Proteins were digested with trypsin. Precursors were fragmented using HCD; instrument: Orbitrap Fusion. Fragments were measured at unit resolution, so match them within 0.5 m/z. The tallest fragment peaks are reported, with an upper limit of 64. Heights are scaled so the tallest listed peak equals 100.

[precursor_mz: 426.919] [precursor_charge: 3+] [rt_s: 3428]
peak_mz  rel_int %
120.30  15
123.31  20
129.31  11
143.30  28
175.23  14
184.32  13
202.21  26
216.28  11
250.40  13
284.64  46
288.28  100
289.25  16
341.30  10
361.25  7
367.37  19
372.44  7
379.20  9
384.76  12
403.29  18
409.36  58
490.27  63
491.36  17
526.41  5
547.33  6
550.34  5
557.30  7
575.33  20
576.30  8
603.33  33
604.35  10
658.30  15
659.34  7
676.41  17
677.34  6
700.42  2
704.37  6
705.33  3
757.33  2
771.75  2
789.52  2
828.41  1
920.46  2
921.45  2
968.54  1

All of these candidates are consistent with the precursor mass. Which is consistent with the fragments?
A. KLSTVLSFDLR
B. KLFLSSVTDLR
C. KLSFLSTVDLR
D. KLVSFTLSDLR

D, peptide KLVSFTLSDLR.

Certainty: 0.99
Marked peaks: 288.28 = y2, 490.27 = y4, 603.33 = y5, 202.21 = y3²⁺, 575.33 = b5, 403.29 = y3, 491.36 = y4 13C, 676.41 = b6, 120.30 = immonium F, 175.23 = y1, 341.30 = b3, 604.35 = y5 13C, 576.30 = b5 13C, 557.30 = b5-H2O, 704.37 = y6, 677.34 = b6 13C, 705.33 = y6 13C, 920.46 = y8-H2O, 789.52 = b7